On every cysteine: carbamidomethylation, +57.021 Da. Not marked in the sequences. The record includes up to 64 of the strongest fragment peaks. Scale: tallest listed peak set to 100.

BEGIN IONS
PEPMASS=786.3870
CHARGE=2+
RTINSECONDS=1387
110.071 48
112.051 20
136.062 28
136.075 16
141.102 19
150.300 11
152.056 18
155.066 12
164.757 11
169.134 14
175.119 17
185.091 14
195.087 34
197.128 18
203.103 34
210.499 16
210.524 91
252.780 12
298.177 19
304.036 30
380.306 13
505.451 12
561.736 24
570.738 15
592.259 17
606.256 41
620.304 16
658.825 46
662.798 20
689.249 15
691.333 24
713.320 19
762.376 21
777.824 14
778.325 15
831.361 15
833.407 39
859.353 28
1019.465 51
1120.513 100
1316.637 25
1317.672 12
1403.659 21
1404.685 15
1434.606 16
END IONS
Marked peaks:
175.119: y1
620.304: y6
691.333: y7
762.376: y8
833.407: y9
1019.465: y11
1120.513: y12
1316.637: y14
658.825: y14^2+
1403.659: y15
141.102: a2
298.177: int(PVT)
Suggested sequence: APSPVTGEAAATASADR
Confidence: high, 99%
Other contenders: none found
PTMs: none
Elemental formula: C64H106N20O26
Calculated mass: 1570.7587 Da
Error: +0.5 ppm
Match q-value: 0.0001
Species: Toxoplasma gondii
Residues whose order the peaks leave open: A1-P2, P4-V5, G7-E8, T12-D16
Probable co-eluting peptide: HGSYEDAVHSGALND [z=2] - b2 195.087, b6 689.249, y7 713.320, b8 859.353, y14 1434.606

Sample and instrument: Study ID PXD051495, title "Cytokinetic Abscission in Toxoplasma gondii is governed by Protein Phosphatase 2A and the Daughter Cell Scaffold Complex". organism=Toxoplasma gondii. Protein digestion was performed with trypsin. Analysis was carried out on Q Exactive HF.